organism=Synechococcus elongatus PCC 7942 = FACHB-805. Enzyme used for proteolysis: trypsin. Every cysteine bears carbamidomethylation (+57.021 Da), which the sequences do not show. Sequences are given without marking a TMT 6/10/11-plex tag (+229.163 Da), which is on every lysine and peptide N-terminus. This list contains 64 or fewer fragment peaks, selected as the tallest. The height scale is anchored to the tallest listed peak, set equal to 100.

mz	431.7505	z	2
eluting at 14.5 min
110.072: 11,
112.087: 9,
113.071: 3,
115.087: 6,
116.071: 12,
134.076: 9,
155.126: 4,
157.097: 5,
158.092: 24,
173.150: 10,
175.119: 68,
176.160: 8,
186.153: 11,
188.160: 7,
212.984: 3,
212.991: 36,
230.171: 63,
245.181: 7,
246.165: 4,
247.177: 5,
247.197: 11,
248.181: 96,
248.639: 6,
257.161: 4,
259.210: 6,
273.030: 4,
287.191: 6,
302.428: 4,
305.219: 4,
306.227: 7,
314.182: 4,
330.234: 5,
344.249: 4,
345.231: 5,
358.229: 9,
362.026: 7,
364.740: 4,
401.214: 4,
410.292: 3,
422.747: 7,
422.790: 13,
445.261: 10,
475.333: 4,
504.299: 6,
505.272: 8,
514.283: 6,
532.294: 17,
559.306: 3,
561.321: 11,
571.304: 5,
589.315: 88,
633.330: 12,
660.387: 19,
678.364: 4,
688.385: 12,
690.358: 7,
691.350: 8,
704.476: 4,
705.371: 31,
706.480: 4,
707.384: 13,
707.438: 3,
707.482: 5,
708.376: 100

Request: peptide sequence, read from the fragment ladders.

For precursor m/z 431.7505 and charge 2+: neutral mass 861.486 Da.

b ions: N-terminus first, starting mass one proton (1.007):
b1 287.191: +286.184 = G with the terminal +229.16
b2 358.229: +71.038 = A
b3 445.261: +87.032 = S
b4 532.294: +87.033 = S
b5 589.315: +57.021 = G
b6 688.385: +99.070 = V
Step from the final b ion to the whole peptide (MH+ - H2O): 156.10 = R

The matching sequence is GASSGVR, which has a calculated mass of 861.487 Da.

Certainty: almost certain
Assigned peaks:
* 112.087 = immonium R-NH3
* 158.092 = y1-NH3
* 175.119 = y1
* 230.171 = tag ion
* 257.161 = y2-NH3
* 287.191 = b1
* 314.182 = y3-NH3
* 330.234 = a2
* 358.229 = b2
* 401.214 = y4-NH3
* 422.747 = precursor-H2O^2+
* 445.261 = b3
* 504.299 = a4
* 505.272 = y5
* 514.283 = b4-H2O
* 532.294 = b4
* 561.321 = a5
* 571.304 = b5-H2O
* 589.315 = b5
* 660.387 = a6
* 688.385 = b6